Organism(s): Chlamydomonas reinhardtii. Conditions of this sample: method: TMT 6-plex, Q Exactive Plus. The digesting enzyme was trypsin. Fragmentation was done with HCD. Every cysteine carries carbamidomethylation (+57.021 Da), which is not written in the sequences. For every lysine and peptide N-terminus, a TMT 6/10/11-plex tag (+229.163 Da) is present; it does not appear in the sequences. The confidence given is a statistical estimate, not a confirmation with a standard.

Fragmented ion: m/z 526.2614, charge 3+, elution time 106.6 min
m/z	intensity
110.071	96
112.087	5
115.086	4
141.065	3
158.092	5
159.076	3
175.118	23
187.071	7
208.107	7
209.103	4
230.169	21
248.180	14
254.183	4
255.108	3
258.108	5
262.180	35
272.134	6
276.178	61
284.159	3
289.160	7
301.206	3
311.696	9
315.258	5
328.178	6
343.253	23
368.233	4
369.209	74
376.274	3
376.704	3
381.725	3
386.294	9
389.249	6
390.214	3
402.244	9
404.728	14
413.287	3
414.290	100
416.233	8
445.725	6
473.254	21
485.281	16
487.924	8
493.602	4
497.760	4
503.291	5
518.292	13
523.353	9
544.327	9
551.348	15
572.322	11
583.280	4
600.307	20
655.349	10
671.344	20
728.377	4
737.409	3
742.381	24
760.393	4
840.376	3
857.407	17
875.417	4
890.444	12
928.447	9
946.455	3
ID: LAHADAADT[Phospho]LNR
Match probability: 99%
Modifications: phosphorylation on T9
Calculated mass: 1575.7609 Da
Precursor mass error: +0.9 ppm
Bonds covered: 10 of 11
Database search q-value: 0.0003
Precursor neutral mass: 1575.762 Da
Interpreted peaks:
- 110.071: Imm-H
- 112.087: Imm-R-17
- 158.092: y1-17
- 159.076: AD-28 internal
- 175.118: y1
- 187.071: AD internal
- 209.103: AH internal
- 230.169: tag ion
- 258.108: ADA internal
- 272.134: y2-17
- 276.178: b3^2
- 289.160: y2
- 311.696: b4^2
- 315.258: a1
- 343.253: b1
- 369.209: b5^2
- 386.294: a2
- 402.244: y3
- 404.728: b6^2
- 414.290: b2
- 485.281: y4-98
- 493.602: precursor-98^3
- 497.760: b8^2
- 523.353: a3
- 551.348: b3
- 600.307: y5-98
- 671.344: y6-98
- 737.409: b5
- 742.381: y7-98
- 857.407: y8-98
- 928.447: y9-98